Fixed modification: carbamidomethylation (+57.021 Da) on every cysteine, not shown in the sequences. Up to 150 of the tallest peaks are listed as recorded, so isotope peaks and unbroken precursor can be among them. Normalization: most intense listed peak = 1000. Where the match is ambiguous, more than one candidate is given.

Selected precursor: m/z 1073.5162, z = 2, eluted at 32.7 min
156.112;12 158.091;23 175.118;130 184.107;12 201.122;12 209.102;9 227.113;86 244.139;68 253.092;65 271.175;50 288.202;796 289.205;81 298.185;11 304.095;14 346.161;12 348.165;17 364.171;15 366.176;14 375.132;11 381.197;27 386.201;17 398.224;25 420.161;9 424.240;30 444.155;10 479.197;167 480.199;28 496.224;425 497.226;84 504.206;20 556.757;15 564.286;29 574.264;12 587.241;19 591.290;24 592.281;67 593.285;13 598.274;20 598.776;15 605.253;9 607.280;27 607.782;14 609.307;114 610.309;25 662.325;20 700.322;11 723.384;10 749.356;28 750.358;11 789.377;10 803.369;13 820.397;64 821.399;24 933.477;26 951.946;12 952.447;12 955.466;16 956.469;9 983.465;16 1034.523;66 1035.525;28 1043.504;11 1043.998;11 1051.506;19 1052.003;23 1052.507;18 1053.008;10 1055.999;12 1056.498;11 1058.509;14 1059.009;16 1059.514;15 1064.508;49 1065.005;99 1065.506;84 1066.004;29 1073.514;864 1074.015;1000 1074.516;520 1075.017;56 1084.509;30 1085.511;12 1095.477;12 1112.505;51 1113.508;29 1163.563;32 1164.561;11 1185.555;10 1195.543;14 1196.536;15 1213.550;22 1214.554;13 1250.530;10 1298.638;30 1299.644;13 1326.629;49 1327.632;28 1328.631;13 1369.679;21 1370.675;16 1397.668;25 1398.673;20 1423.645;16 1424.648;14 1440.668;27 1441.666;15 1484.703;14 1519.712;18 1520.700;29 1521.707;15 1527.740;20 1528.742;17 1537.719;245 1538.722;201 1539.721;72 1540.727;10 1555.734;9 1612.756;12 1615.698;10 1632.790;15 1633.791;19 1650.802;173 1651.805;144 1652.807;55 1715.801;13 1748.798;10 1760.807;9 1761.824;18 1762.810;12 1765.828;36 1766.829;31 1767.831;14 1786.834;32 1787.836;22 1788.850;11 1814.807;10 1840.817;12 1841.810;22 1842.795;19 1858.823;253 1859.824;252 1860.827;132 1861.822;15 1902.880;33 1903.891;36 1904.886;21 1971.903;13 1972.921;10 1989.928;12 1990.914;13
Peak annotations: 175.118 (y1 +R), 288.202 (y2 +L), 591.290 (y5 +GMD), 662.325 (y6 +A), 749.356 (y7 +S), 933.477 (y9 +IA), 1034.523 (y10 +T), 1163.563 (y11 +E), 1440.668 (y13 +NY), 1537.719 (y14 +P), 1650.802 (y15 +L), 1765.828 (y16 +D), 1902.880 (y17 +H), 951.946 (y17^2+), 244.139 (b2 +SR), 381.197 (b3 +H), 496.224 (b4 +D), 609.307 (b5 +L), 820.397 (b7 +PN), 983.465 (b8 +Y), 1112.505 (b9 +E), 556.757 (b9^2+), 1213.550 (b10 +T), 607.280 (b10^2+), 1326.629 (b11 +I), 1397.668 (b12 +A), 1484.703 (b13 +S), 1555.734 (b14 +A), 1612.756 (b15 +G), 1858.823 (b17 +MD), 1971.903 (b18 +L), 158.091 (y1-NH3), 271.175 (y2-NH3), 386.201 (y3-NH3), 574.264 (y5-NH3), 1423.645 (y13-NH3), 1519.712 (y14-H2O), 1520.700 (y14-NH3), 1632.790 (y15-H2O), 1633.791 (y15-NH3), 1748.798 (y16-NH3), 227.113 (b2-NH3), 364.171 (b3-NH3), 479.197 (b4-NH3), 592.281 (b5-NH3), 803.369 (b7-NH3), 1095.477 (b9-NH3), 1195.543 (b10-H2O), 1196.536 (b10-NH3), 598.274 (b10-H2O^2+), 1840.817 (b17-H2O), 1841.810 (b17-NH3), 955.466 (a8), 1084.509 (a9), 1185.555 (a10), 1298.638 (a11), 1369.679 (a12), 1527.740 (a14), 1064.508 (precursor-H2O^2+), 1065.005 (precursor-NH3^2+), 1073.514 (precursor^2+), 253.092 (internal HD), 304.095 (internal GMD), 366.176 (internal HDL), 375.132 (internal AGMD), 504.206 (internal PNYE), 605.253 (internal PNYET), 289.205 (y2 isotope), 480.199 (b4-NH3 isotope), 497.226 (b4 isotope), 593.285 (b5-NH3 isotope), 598.776 (b10-H2O^2+ isotope), 607.782 (b10^2+ isotope), 610.309 (b5 isotope), 750.358 (y7 isotope), 821.399 (b7 isotope), 952.447 (y17^2+ isotope), 956.469 (a8 isotope), 1035.525 (y10 isotope), 1065.506 (precursor-NH3^2+ isotope), 1066.004 (precursor-NH3^2+ 2nd isotope), 1074.015 (precursor^2+ isotope), 1074.516 (precursor^2+ 2nd isotope), 1075.017 (precursor^2+ 3rd isotope), 1085.511 (a9 isotope), 1113.508 (b9 isotope), 1164.561 (y11 isotope), 1214.554 (b10 isotope), 1299.644 (a11 isotope), 1327.632 (b11 isotope), 1328.631 (b11 2nd isotope), 1370.675 (a12 isotope), 1398.673 (b12 isotope), 1424.648 (y13-NH3 isotope), 1441.666 (y13 isotope), 1521.707 (y14-NH3 isotope), 1528.742 (a14 isotope), 1538.722 (y14 isotope), 1539.721 (y14 2nd isotope), 1540.727 (y14 3rd isotope), 1651.805 (y15 isotope), 1652.807 (y15 2nd isotope), 1766.829 (y16 isotope), 1767.831 (y16 2nd isotope), 1859.824 (b17 isotope), 1860.827 (b17 2nd isotope), 1861.822 (b17 3rd isotope), 1903.891 (y17 isotope), 1904.886 (y17 2nd isotope), 1972.921 (b18 isotope)
Best hit: SRHDLPNYETIASAGMDLR
Probability correct: 0.99
Modified residues: none | Molecular formula: C90H144N28O31S | Monoisotopic mass: 2145.0273 Da | Share of listed intensity explained: 93% | Bond coverage: 16 of 18 | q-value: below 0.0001 | Protein match: Deoxyuridine 5'-triphosphate nucleotidohydrolase (dut, A5FL22) | Protein's organism: Flavobacterium johnsoniae | Order not shown by the fragments: S1-R2, M16-D17

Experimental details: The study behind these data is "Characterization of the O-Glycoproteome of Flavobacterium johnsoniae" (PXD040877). Sampled organism(s): Flavobacterium johnsoniae UW101. Conditions of this sample: strain: UW101; material: soluble fraction; extract: SDS-PAGE gel bands, trypsin digest. The peptides come from proteins digested with trypsin. Recorded on Orbitrap Fusion Lumos.